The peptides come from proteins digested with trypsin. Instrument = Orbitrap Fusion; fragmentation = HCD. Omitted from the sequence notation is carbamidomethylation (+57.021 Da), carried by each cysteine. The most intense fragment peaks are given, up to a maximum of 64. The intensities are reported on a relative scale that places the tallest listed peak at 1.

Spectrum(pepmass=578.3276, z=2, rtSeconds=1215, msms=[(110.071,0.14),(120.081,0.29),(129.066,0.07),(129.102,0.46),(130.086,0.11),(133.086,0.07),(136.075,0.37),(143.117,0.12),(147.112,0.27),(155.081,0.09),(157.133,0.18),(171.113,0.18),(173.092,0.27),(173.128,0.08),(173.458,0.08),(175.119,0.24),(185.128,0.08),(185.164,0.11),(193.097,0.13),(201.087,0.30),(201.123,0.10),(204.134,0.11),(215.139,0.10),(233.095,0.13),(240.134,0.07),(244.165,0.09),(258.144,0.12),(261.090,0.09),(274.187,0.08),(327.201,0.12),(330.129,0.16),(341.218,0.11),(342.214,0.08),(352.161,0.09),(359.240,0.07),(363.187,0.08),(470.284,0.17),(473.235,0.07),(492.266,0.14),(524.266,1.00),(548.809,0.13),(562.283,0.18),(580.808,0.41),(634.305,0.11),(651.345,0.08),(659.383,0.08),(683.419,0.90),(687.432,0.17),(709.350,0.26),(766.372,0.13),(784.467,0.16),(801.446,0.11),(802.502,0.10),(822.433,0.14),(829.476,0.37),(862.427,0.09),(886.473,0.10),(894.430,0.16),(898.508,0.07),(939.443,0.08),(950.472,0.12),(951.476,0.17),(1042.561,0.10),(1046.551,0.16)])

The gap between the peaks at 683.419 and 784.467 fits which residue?
The difference is 101.048, which corresponds to threonine (T), residue mass 101.048.

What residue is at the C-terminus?
R = arginine.

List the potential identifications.
LGSNTPVNVVR
Conf.: 0.99

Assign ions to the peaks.
a2 (143.117) | b2 (171.113) | y1 (175.119) | b3-H2O (240.134) | b3 (258.144) | y2 (274.187) | y6++ (342.214) | b5 (473.235) | b7-H2O (651.345) | y6 (683.419) | b8-NH3 (766.372) | y7 (784.467) | y8 (898.508) | y10 (1042.561)

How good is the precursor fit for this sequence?
Calculation gives m/z 578.3277, hence an error of -0.1 ppm.